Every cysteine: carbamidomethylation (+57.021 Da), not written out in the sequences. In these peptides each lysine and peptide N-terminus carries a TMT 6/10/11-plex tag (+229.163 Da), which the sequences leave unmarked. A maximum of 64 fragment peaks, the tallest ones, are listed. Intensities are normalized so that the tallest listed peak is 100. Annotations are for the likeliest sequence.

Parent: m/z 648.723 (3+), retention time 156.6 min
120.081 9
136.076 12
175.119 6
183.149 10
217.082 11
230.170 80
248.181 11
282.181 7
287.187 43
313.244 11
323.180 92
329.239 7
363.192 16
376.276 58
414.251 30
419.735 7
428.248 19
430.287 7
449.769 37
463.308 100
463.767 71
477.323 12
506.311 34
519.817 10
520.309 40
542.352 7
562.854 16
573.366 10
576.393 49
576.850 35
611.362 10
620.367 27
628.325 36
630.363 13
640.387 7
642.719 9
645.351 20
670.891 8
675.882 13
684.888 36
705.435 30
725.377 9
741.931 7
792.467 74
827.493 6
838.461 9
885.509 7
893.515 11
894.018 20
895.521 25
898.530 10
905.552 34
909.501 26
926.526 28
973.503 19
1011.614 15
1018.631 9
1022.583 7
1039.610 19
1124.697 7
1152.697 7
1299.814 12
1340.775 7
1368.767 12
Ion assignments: 217.082: internal-SE; 230.170: cleaved tag; 282.181: internal-PLA; 323.180: b4++; 363.192: b5-NH3++; 376.276: y1; 419.735: b6-NH3++; 428.248: b6++; 463.308: y2; 463.767: b7++; 520.309: b8++; 576.393: y3; 576.850: b9++; 611.362: b10-H2O++; 620.367: b10++; 628.325: b4-NH3; 642.719: p-H2O+++; 645.351: b4; 675.882: b11-H2O++; 684.888: b11++; 705.435: y4; 725.377: b5-NH3; 792.467: y5; 838.461: b6-NH3; 898.530: a7; 905.552: y6; 909.501: b7-NH3; 926.526: b7; 1011.614: a8; 1018.631: y7; 1022.583: b8-NH3; 1039.610: b8; 1124.697: a9; 1152.697: b9; 1299.814: y10; 1340.775: a11; 1368.767: b11
Match: SGRDPLAILSEISK
Reliability: very high
Modified residues: only the fixed ones
Explained intensity: 73%
Cleavages seen: 9 of 13
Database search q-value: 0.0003
Protein: Cdc42-interacting protein 4 (TRIP10, Q15642)
Location: 354-367
Precursor neutral mass: 1943.147 Da
Residues the ladder does not order: S1-D4, P5-L6

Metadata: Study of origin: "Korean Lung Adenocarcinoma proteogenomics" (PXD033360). Sample organism: Homo sapiens. Sample conditions: material: lung tissue; clinical group: never-smoker lung adenocarcinoma without EGFR or ALK alteration; extract: tryptic peptides, high-pH reversed-phase fraction, global proteome; fraction: 10. The protease here was trypsin. Precursors were fragmented using HCD; instrument: Q Exactive.